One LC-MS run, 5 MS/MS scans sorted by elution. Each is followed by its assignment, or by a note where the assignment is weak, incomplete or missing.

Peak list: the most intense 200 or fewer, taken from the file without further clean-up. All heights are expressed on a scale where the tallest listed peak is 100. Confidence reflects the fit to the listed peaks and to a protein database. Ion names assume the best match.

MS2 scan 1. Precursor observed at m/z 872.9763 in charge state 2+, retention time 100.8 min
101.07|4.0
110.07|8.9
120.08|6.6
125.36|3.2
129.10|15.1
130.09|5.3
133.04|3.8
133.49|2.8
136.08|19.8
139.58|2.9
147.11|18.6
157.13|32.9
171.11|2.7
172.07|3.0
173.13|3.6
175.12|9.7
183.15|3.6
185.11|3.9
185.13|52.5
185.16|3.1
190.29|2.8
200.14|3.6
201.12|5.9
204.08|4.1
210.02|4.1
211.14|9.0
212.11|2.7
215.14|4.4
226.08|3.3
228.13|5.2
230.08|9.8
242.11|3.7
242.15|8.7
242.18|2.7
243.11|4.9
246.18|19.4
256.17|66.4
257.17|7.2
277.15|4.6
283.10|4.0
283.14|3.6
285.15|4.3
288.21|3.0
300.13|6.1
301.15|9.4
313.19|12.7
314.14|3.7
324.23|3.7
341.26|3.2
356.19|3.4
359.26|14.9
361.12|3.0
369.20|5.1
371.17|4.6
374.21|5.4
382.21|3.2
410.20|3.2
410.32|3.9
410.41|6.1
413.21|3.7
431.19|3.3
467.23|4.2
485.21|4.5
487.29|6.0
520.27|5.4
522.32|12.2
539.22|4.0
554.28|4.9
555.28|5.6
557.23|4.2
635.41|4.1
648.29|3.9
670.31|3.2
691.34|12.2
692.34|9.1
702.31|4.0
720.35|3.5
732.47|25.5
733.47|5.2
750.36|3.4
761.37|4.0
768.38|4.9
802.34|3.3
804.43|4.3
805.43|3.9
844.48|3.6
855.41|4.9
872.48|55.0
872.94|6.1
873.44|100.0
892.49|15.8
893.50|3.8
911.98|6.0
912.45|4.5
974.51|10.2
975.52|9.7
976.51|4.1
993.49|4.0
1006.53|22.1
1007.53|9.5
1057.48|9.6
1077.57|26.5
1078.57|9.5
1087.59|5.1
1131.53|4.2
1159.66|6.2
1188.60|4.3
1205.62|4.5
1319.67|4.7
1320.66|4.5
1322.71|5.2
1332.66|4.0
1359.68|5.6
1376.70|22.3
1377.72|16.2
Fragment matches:
147.11  y_1 +K
246.18  y_2 +V
359.26  y_3 +I
522.32  y_4 +Y
892.49  y_7 +C[Propionamide]PV
1006.53  y_8 +N
1077.57  y_9 +A
1205.62  y_10 +Q
1319.67  y_11 +N
1376.70  y_12 +G
185.13  b_2 +AI
256.17  b_3 +A
129.10  y_1-H2O
130.09  y_1-NH3
1188.60  y_10-NH3
1359.68  y_12-NH3
157.13  a_2
171.11  int. IG
172.07  int. GN
242.15  int. AIG
243.11  int. NQ
277.15  int. YI
285.15  int. IGN
300.13  int. GNQ
314.14  int. NQA
356.19  int. AIGN
371.17  int. C[Propionamide]PV
413.21  int. IGNQ
485.21  int. NC[Propionamide]PV
101.07  imm. Q
136.08  imm. Y
257.17  b_3+i
893.50  y_7+i
1007.53  y_8+i
1078.57  y_9+i
Sequences that fit:
1. AIAIGNQANC[Propionamide]PVYIVK, favoured
Observed mass: 1743.938 Da

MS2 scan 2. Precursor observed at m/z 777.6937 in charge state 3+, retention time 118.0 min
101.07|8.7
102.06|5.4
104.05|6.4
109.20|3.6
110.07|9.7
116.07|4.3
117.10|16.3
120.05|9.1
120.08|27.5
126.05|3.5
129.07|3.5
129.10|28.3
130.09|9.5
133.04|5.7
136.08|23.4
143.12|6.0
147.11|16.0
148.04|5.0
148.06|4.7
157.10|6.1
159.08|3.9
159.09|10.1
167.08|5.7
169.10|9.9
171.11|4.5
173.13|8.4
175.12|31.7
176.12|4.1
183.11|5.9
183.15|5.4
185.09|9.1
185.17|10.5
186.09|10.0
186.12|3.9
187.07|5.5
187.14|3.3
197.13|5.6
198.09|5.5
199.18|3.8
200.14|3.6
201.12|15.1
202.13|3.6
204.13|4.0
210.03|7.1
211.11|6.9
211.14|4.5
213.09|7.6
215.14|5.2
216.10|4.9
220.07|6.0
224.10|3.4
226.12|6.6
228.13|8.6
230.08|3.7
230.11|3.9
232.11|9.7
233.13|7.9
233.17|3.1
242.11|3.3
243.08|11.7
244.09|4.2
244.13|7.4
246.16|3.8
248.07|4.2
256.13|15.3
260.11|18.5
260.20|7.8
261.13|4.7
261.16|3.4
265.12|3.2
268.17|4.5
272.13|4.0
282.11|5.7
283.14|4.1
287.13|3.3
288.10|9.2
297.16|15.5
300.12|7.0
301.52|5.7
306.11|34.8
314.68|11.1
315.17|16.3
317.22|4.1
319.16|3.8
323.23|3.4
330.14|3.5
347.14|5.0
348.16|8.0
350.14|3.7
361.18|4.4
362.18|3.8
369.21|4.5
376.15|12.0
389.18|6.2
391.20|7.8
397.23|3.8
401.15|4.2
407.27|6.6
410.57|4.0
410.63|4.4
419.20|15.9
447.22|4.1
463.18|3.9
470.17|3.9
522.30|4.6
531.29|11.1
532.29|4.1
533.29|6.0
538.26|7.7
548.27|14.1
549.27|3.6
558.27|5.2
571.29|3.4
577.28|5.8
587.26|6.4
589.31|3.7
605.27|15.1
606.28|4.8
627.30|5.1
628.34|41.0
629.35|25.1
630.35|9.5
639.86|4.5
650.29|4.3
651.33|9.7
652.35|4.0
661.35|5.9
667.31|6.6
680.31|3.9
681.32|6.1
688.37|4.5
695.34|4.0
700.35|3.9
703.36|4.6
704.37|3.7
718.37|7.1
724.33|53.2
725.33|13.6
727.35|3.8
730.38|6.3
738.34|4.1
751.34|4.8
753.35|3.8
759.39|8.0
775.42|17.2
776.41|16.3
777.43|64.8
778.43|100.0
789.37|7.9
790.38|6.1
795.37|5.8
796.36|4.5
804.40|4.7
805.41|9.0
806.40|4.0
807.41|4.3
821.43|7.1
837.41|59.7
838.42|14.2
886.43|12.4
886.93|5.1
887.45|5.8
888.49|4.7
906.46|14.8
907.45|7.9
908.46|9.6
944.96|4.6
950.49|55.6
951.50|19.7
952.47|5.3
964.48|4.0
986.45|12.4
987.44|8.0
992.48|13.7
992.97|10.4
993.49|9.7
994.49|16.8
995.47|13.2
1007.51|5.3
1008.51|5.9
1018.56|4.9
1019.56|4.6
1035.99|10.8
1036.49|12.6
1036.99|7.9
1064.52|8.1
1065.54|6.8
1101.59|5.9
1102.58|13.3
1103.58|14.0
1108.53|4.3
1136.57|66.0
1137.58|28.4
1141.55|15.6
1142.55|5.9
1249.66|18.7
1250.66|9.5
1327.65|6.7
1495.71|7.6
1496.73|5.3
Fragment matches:
147.11  y_1 +K
260.20  y_2 +L
407.27  y_3 +F
204.13  y_3(2+)
522.30  y_4 +D
651.33  y_5 +E
821.43  y_7 +AV
950.49  y_8 +E
1064.52  y_9 +N
1495.71  y_13
886.43  y_15(2+) +YL
992.48  y_17(2+) +PD
1035.99  y_18(2+) +S
260.11  b_2 +VC[Carbamidomethyl]
347.14  b_3 +S
129.10  y_1-H2O
130.09  y_1-NH3
804.40  y_7-NH3
232.11  a_2
102.06  imm. E
104.05  imm. M
120.08  imm. F
133.04  imm. C(cam)
136.08  imm. Y
805.41  y_7-NH3+i
886.93  y_15(2+)+i
951.50  y_8+i
1036.49  y_18(2+)+i
1036.99  y_18(2+)+2i
1496.73  y_13+i
Sequences that fit:
1. VC[Carbamidomethyl]SPDYLGMDKNEAVEDFLK via the M+1 peak, secure
Source protein: 6-phosphofructo-2-kinase domain-containing protein (DPMN_003846, A0A9D4MMB4) | Observed mass: 2330.059 Da (M+1 peak)

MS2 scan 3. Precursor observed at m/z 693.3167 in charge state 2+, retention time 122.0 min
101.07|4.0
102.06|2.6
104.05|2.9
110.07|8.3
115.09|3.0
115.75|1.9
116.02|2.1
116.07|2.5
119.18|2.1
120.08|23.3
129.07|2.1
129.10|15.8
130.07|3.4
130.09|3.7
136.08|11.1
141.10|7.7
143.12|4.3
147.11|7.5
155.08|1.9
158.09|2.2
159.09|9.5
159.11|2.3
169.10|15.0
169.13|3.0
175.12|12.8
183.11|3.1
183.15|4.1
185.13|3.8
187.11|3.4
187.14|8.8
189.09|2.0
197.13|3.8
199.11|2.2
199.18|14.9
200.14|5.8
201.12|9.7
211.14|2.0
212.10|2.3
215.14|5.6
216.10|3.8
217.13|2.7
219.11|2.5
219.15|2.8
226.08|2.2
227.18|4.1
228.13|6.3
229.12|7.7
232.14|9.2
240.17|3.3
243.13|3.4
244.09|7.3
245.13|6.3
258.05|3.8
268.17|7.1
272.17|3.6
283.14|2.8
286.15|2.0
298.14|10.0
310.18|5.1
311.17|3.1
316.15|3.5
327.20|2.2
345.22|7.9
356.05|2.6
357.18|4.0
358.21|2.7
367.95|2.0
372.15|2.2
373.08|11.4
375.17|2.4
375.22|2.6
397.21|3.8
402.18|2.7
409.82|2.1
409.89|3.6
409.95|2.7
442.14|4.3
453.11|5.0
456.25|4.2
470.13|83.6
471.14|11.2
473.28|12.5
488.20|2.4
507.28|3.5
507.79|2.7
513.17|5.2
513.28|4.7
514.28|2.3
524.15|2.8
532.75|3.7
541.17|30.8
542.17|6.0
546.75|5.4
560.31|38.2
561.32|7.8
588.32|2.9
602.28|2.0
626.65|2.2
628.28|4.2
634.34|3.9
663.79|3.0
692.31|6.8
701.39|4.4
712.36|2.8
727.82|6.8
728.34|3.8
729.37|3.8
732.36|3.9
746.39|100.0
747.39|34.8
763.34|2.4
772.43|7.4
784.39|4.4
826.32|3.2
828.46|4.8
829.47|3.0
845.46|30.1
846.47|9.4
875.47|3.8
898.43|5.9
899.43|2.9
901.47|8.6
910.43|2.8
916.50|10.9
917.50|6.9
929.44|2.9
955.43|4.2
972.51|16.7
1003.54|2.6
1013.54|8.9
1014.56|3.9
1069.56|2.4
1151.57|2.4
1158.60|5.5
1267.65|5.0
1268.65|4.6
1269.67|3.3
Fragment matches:
175.12  y_1 +R
232.14  y_2 +G
345.22  y_3 +L
473.28  y_4 +Q
560.31  y_5 +S
746.39  y_6 +W
845.46  y_7 +V
916.50  y_8 +A
1013.54  y_9 +P
507.28  y_9(2+)
258.05  b_2 +C[Carbamidomethyl]N[Ammonia-loss]
373.08  b_3 +D
470.13  b_4 +P
541.17  b_5 +A
826.32  b_7 +VW
158.09  y_1-NH3
456.25  y_4-NH3
729.37  y_6-NH3
356.05  b_3-NH3
453.11  b_4-NH3
442.14  a_4
513.17  a_5
141.10  int. PA-CO
169.10  int. PA
216.10  int. SQ
268.17  int. PAV
402.18  int. WSQ
101.07  imm. Q
159.09  imm. W
471.14  b_4+i
507.79  y_9(2+)+i
542.17  b_5+i
561.32  y_5+i
747.39  y_6+i
917.50  y_8+i
Sequences that fit:
1. C[Carbamidomethyl]N[Ammonia-loss]DPAVWSQLGR, favoured
Observed mass: 1384.619 Da

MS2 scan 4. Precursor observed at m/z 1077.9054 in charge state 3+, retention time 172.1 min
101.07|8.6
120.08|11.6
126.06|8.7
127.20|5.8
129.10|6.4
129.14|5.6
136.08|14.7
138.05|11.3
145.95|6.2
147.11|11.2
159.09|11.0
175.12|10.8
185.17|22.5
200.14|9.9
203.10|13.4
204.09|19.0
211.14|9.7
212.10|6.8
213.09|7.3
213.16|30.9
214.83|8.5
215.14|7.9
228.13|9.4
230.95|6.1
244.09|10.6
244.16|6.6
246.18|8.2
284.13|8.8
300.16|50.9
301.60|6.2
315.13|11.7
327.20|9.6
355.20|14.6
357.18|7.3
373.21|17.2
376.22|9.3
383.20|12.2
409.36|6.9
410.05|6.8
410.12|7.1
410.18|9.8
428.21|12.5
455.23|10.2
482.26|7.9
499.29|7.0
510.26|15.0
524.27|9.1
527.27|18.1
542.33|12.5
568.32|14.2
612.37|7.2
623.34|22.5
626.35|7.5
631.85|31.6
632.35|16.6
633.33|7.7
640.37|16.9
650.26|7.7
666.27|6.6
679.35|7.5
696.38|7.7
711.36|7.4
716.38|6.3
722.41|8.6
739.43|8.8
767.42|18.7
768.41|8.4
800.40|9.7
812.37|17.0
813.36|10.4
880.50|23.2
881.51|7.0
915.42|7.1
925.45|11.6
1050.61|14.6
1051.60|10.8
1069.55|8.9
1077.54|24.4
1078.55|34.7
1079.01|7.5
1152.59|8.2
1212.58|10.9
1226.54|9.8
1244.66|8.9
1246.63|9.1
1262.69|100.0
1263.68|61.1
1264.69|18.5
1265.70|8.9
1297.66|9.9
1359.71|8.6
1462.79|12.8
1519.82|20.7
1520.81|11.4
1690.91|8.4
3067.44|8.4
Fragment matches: none
Sequences that fit: unknown
Observed mass: 3230.694 Da

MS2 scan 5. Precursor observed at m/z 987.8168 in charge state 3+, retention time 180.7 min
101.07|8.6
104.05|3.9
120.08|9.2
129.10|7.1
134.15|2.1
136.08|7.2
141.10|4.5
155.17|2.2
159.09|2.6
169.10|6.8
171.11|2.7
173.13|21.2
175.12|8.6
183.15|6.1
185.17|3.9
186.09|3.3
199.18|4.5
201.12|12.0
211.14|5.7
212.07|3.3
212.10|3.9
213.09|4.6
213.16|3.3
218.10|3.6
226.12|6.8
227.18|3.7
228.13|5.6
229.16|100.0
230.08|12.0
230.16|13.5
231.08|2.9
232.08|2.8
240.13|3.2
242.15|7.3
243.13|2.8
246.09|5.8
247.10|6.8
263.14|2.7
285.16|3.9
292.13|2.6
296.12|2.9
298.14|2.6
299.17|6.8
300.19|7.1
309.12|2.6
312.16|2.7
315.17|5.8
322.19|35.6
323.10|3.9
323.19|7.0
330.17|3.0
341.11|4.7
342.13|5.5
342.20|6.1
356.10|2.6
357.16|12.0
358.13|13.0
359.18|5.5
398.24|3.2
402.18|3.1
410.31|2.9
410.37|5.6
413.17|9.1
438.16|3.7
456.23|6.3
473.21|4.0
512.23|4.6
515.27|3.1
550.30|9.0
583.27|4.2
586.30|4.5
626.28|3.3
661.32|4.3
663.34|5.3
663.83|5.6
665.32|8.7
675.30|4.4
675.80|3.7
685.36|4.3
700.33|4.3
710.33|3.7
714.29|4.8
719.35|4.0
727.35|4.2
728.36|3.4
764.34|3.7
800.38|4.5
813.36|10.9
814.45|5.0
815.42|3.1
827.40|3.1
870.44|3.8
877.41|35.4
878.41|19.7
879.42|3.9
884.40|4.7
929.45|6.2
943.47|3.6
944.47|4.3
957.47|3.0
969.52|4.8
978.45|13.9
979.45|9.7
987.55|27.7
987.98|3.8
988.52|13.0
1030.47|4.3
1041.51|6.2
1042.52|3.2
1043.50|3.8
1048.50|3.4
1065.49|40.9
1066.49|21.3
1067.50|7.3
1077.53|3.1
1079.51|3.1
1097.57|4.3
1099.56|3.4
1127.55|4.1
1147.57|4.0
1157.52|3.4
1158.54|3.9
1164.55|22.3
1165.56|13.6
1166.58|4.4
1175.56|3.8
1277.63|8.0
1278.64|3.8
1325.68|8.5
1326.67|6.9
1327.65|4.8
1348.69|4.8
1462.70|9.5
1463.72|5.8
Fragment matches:
175.12  y_1 +R
322.19  y_2 +F
550.30  y_4 +LD
665.32  y_5 +D
877.41  y_7 +PD
978.45  y_8 +T
1065.49  y_9 +S
1164.55  y_10 +V
1277.63  y_11 +L
1348.69  y_12 +A
1462.70  y_13 +N
230.08  b_2 +DN
212.07  b_2-H2O
341.11  b_3-H2O
438.16  b_4-H2O
285.16  int. VNA
299.17  int. QVA
300.19  int. LVS
357.16  int. PMQ
359.18  int. MQV
398.24  int. LVNA
402.18  int. C[Carbamidomethyl]IQ
101.07  imm. Q
104.05  imm. M
120.08  imm. F
231.08  b_2+i
323.19  y_2+i
878.41  y_7+i
879.42  y_7+2i
979.45  y_8+i
1066.49  y_9+i
1067.50  y_9+2i
1165.56  y_10+i
1278.64  y_11+i
Sequences that fit:
1. DNEPMQVAC[Carbamidomethyl]IQLVNALVSTPDDLDFR via the M+1 peak, probable
Source protein: Diaphanous (DPMN_113377, A0A9D4KIK3) | Observed mass: 2960.429 Da (M+1 peak)

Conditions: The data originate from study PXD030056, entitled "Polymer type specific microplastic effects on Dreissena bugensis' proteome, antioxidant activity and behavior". Material from Dreissena rostriformis bugensis was analysed. Sample conditions: material: digestive gland. Proteolysis was carried out with trypsin. The instrument was Q Exactive HF-X.